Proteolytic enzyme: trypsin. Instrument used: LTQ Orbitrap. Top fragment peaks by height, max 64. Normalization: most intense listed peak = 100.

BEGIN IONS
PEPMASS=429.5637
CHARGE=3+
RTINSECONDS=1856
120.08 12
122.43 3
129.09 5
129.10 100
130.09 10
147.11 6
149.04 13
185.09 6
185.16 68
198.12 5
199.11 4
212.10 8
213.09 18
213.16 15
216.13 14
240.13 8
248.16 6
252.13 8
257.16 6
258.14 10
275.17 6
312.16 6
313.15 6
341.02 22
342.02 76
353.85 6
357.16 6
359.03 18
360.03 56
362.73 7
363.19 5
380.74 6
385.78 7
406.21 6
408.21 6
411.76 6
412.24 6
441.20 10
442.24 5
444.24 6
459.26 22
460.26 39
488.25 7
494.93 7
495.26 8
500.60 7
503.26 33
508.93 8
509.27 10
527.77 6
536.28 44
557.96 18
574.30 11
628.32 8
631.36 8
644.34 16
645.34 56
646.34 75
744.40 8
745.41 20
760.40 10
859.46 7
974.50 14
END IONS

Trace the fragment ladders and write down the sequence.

A precursor at m/z 429.5637 with charge 3+ means a neutral mass of 1285.669 Da.

y ladder from the C-terminus, baseline water + proton = 19.018:
y1 147.11: +128.09 = K
y2 275.17: +128.06 = Q
y3 406.21: +131.04 = M
y4 503.26: +97.05 = P
y5 631.36: +128.10 = K
y6 760.40: +129.04 = E
y7 859.46: +99.06 = V
y8 974.50: +115.04 = D
MH+ exceeds the last y ion by 312.18, corresponding to a stretch that the mass alone does not identify

Putting the steps together: <gap 312.18>DVEKPMQK. This is not a full sequence.

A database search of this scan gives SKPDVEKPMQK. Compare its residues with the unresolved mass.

Gap 312.18 -> SKP (312.180)
Its calculated mass is 1285.670 Da, and the precursor gives 1285.669.

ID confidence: 99%
Annotated peaks:
* 147.11 = y1+ +K
* 275.17 = y2+ +Q
* 406.21 = y3+ +M
* 503.26 = y4+ +P
* 252.13 = y4++
* 631.36 = y5+ +K
* 760.40 = y6+ +E
* 859.46 = y7+ +V
* 974.50 = y8+ +D
* 536.28 = y9++ +P
* 216.13 = b2+ +SK
* 129.10 = y1-H2O+
* 130.09 = y1-NH3+
* 258.14 = y2-NH3+
* 527.77 = y9-NH3++
* 198.12 = b2-H2O+
* 199.11 = b2-NH3+
* 509.27 = b5-H2O+